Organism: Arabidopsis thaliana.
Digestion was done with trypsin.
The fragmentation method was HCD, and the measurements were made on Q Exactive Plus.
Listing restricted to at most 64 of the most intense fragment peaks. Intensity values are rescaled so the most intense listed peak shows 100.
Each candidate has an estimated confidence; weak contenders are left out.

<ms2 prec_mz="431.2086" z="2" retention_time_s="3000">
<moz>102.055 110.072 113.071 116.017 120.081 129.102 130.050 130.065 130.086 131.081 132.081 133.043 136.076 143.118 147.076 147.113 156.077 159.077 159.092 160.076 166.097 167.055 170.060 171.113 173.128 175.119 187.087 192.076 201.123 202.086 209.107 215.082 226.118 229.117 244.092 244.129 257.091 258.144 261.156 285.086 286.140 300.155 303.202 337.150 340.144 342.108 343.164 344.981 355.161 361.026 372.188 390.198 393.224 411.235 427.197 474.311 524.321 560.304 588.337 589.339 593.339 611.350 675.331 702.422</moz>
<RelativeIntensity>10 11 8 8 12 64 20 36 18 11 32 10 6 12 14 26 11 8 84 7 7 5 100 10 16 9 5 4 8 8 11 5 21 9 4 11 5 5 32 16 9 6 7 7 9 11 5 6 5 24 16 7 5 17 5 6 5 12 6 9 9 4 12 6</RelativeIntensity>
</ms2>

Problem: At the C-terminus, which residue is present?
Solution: Lysine, i.e. K.

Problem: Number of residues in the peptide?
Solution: Residues: 7.

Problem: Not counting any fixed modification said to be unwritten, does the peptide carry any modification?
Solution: None to report.

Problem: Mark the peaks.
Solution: y1 = 147.113, y2 = 261.156, y3 = 390.198, y5 = 560.304, y6 = 675.331, y1-H2O = 129.102, y1-NH3 = 130.086, y2-NH3 = 244.129, y3-H2O = 372.188, int(DGL) = 286.140, int(GLE) = 300.155, immonium E = 102.055, immonium W = 159.092

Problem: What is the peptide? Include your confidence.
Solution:
* WDGLENK	confident, 99%

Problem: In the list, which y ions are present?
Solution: y1, y2, y3, y5 and y6.